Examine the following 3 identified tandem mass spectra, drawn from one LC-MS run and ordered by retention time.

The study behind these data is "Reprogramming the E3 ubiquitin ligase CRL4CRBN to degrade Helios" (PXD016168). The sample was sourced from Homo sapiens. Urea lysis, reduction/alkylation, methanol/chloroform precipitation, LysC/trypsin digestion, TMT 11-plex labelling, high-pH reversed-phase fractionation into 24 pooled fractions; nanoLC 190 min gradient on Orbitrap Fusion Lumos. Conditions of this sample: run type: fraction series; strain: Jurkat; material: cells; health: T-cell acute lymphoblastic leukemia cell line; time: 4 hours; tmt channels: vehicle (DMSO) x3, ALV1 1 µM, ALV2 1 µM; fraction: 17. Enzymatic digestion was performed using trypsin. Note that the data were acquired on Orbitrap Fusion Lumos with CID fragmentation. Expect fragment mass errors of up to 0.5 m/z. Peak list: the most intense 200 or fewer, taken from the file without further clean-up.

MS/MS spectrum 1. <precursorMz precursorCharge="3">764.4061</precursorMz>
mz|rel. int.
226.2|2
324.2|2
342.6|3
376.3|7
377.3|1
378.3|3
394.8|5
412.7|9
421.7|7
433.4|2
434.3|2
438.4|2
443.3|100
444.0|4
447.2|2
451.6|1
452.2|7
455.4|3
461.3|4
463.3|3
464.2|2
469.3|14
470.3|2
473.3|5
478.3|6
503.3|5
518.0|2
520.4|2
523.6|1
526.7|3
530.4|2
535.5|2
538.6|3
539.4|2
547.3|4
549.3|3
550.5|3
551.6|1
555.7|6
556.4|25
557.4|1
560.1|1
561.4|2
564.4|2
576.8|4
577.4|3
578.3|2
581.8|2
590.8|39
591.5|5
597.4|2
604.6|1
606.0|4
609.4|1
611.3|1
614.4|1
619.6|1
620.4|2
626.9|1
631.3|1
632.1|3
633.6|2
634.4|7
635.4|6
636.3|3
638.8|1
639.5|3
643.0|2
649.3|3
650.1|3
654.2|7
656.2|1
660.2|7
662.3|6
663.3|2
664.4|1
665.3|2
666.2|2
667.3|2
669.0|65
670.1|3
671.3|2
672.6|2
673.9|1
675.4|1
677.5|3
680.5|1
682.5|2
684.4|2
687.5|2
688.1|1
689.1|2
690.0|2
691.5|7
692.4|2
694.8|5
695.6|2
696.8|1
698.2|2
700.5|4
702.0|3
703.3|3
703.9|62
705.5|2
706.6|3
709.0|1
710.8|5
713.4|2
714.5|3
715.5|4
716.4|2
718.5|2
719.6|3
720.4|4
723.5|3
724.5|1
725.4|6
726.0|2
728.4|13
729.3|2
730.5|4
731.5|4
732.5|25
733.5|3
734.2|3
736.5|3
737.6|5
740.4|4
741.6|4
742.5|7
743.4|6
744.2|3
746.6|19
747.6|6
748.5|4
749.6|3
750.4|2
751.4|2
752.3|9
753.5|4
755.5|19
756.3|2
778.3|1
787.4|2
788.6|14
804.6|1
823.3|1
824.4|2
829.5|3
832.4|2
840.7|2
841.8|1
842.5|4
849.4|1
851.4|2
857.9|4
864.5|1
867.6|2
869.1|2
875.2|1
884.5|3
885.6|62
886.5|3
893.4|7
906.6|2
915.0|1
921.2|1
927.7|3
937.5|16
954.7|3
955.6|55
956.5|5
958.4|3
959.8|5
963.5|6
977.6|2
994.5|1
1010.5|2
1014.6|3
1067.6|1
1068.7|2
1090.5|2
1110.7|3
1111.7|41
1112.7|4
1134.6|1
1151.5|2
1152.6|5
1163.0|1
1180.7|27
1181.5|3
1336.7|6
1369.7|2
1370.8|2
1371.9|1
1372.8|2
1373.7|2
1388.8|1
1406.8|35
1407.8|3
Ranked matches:
1) [TMT6plex]-ETSHASLPQPEPPGGGGSK[TMT6plex] (prob. 99%)
Elemental formula: C93[13C]8H161N25[15N]2O33 | Precursor mass error: +0.2 ppm | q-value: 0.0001 | Organism: Homo sapiens | Measured neutral mass: 2290.196 Da
Annotated peaks: 376.3 = y1 | 377.3 = y1 iso1 | 412.7 = b6-H2O 2+ | 443.3 = y8 2+ | 463.3 = y2 | 469.3 = b7-H2O 2+ | 556.4 = y10 2+ | 577.4 = y4 | 590.8 = b9 2+ | 620.4 = y11 2+ | 634.4 = y5 | 669.0 = y12 2+ | 684.4 = b4 | 691.5 = y6 | 692.4 = y6 iso1 | 703.9 = b11 2+ | 752.3 = b12 2+ | 755.5 = b5 | 756.3 = b5 iso1 | 788.6 = y7 | 842.5 = b6 | 885.6 = y8 | 937.5 = b7-H2O | 955.6 = b7 | 956.5 = b7 iso1 | 1014.6 = y9 | 1111.7 = y10 | 1112.7 = y10 iso1 | 1180.7 = b9 | 1336.7 = y12 | 1406.8 = b11 | 1407.8 = b11 iso1

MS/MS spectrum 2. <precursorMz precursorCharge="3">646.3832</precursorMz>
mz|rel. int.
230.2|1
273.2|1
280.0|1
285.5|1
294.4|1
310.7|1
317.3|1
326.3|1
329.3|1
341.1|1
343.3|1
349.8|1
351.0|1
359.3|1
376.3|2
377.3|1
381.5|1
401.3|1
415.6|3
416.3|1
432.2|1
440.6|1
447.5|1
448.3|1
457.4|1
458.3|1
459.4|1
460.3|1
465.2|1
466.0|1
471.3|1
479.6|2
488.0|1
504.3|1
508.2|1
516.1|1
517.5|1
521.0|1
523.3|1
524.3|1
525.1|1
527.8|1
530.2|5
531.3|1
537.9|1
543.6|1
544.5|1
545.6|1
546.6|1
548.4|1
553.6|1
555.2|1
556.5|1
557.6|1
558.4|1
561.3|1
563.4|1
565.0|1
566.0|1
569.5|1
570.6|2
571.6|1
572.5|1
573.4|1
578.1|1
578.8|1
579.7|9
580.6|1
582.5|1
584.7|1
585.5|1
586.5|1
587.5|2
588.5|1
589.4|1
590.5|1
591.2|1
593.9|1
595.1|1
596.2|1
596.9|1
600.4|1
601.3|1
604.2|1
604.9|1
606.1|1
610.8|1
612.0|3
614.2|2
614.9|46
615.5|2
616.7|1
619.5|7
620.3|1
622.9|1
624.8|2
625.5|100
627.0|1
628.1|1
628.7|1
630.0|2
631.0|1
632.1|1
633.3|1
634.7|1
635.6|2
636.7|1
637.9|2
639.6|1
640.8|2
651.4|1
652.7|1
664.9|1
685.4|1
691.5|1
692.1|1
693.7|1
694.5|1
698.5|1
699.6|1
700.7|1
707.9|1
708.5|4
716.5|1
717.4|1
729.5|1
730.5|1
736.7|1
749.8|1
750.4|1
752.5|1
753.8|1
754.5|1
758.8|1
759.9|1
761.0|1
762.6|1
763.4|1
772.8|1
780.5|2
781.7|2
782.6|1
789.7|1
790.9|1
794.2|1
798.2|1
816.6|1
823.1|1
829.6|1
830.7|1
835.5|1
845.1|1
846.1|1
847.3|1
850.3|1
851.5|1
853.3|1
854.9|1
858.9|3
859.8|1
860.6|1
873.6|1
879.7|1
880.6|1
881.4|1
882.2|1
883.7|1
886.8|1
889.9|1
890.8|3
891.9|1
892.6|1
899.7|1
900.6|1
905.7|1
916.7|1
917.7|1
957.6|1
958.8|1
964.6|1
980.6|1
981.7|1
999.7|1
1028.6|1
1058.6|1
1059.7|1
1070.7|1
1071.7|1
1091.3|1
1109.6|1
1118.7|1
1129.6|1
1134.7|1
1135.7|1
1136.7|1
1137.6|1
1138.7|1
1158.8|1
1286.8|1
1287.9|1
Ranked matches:
1) [TMT6plex]-K[TMT6plex]LEQTVEQM[Oxidation]K[TMT6plex] (prob. 90%)
Elemental formula: C76[13C]12H152N17[15N]3O25S | Precursor mass error: +0.3 ppm | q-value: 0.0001 | Organism: Homo sapiens | Measured neutral mass: 1936.128 Da
Annotated peaks: 376.3 = y1 | 377.3 = y1 iso1 | 415.6 = b3 2+ | 479.6 = b4 2+ | 530.2 = b5 2+ | 579.7 = b6 2+ | 587.5 = b1 | 588.5 = b1 iso1 | 619.5 = y8 2+ | 780.5 = y4

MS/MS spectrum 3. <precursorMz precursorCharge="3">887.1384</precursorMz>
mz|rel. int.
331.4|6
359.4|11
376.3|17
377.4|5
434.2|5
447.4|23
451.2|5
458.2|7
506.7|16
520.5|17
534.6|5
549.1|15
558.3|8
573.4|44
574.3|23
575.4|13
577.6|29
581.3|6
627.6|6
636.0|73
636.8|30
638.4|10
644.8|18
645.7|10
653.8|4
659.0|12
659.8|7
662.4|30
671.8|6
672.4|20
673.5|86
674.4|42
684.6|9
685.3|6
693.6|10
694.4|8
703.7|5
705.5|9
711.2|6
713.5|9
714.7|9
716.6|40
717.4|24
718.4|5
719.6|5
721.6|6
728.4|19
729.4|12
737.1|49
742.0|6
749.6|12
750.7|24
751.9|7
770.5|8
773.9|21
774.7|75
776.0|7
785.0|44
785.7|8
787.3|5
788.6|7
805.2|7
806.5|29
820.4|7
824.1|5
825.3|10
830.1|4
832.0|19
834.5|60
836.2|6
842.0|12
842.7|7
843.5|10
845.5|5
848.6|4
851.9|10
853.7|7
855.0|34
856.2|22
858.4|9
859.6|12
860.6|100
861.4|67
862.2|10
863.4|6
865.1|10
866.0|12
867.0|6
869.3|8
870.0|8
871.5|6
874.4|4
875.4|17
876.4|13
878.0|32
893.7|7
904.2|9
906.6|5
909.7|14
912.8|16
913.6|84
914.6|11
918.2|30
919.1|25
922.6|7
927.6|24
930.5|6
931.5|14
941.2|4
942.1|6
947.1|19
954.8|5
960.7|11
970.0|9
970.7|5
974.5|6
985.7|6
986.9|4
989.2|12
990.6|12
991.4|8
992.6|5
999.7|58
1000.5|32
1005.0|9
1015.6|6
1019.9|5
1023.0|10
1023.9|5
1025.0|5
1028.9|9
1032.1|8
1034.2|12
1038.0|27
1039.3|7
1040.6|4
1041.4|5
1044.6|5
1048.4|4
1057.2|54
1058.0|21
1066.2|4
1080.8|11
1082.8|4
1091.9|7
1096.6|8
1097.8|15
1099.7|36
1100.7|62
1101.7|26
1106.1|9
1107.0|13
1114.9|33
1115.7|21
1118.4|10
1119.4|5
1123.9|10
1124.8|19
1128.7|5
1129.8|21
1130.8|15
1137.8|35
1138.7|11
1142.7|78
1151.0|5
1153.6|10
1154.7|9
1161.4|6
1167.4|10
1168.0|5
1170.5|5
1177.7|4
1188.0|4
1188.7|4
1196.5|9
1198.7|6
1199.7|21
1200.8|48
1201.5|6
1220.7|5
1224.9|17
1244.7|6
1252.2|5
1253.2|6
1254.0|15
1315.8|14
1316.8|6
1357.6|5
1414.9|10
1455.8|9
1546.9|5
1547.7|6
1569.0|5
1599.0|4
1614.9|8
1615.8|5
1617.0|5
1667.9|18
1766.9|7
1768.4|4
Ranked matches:
1) [TMT6plex]-SLQYSNTGDM[Oxidation]ILVVSGSSQAK[TMT6plex] (prob. 90%)
Elemental formula: C108[13C]8H193N27[15N]2O39S | Precursor mass error: -0.2 ppm | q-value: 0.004 | Organism: Homo sapiens | Measured neutral mass: 2658.393 Da
Annotated peaks: 376.3 = y1 | 377.4 = y1 iso1 | 447.4 = y2 | 662.4 = y4 | 728.4 = b11 2+ | 749.6 = y5 | 785.0 = b12 2+ | 806.5 = y6 | 834.5 = b13 2+ | 869.3 = y15 2+ | 922.6 = b6 | 927.6 = b15 2+ | 947.1 = b16-H2O 2+ | 970.0 = y17 2+ | 974.5 = y8-H2O | 999.7 = b17 2+ | 1034.2 = b18-H2O 2+ | 1142.7 = b20 2+ | 1455.8 = b11 | 1667.9 = b13 | 1766.9 = b14